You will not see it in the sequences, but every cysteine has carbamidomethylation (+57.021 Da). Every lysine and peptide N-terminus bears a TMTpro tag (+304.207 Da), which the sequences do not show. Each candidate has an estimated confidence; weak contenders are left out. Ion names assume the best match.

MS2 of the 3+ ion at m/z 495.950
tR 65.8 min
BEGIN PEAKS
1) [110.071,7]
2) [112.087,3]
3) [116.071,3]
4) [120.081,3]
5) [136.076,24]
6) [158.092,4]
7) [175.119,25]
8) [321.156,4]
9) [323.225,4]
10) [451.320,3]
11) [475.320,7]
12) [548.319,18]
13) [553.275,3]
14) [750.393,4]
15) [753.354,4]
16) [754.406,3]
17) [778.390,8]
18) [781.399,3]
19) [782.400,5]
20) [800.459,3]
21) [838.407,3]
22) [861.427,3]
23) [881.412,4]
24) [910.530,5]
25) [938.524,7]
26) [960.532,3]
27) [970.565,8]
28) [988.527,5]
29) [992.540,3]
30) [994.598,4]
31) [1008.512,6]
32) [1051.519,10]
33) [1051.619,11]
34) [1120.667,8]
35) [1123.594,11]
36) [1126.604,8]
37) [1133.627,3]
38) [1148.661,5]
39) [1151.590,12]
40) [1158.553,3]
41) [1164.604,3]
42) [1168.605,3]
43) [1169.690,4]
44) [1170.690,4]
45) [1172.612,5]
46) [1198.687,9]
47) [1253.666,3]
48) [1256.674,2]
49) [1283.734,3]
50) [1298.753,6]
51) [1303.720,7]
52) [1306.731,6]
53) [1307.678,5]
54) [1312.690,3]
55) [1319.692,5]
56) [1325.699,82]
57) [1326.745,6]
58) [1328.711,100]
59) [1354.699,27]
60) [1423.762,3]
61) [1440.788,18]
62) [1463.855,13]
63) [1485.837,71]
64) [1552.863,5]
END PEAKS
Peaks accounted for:
175.119	y1
548.319	y4
475.320	b2
938.524	b6
1148.661	b8
158.092	y1-NH3
321.156	y2-NH3
753.354	y6-NH3
881.412	y7-NH3
1051.519	y9-NH3
910.530	a6
1120.667	a8
1485.837	precursor
112.087	imm R-NH3
136.076	imm Y
ID: LGIQAEPLYR, carrying a sodium ion in place of a proton (+21.982 Da) at an undetermined site
Est. probability: 40%

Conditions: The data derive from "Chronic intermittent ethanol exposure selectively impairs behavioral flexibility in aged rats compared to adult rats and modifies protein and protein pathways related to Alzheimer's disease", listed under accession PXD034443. Sample: Rattus norvegicus. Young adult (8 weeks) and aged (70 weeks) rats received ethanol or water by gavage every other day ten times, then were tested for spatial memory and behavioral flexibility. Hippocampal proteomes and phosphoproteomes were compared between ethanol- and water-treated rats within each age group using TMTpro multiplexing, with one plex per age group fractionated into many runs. Sample conditions: material: hippocampus; time: aged (70 weeks old at start); tmt mix: ethanol gavage and water gavage rats; fraction: 7. Proteins were cut into peptides with trypsin. Run on Q Exactive HF.